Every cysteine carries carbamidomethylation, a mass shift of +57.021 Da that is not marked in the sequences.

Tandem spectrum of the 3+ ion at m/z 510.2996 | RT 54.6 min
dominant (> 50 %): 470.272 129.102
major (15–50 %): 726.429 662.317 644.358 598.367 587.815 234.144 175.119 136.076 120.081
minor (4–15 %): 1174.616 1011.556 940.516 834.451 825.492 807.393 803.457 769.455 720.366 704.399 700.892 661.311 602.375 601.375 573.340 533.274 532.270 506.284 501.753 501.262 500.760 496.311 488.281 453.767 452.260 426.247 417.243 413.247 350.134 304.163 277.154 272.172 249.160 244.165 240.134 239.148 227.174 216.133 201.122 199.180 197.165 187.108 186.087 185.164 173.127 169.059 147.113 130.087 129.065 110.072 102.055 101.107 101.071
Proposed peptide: KLLYADVQKPTPR
Confidence in the match: 99%
Other candidates: n/a
Chemical formula: C70H117N19O19
Calculated mass: 1527.8773 Da
Precursor mass error: -0.2 ppm
Bond coverage: 11 of 12
Protein's organism: Mus musculus
Peak identities:
101.071,immonium Q
101.107,a1
136.076,immonium Y
175.119,y1
272.172,y2
350.134,YAD internal
413.247,y7++
452.260,y4-H2O
470.272,y4
506.284,y9++
587.815,y10++
598.367,y5
644.358,y11++
700.892,y12++
704.399,b6
726.429,y6
803.457,b7
825.492,y7
940.516,y8
1011.556,y9
1174.616,y10

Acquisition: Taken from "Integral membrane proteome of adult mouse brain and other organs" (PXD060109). The sample material stems from Mus musculus. Digestion protease: trypsin.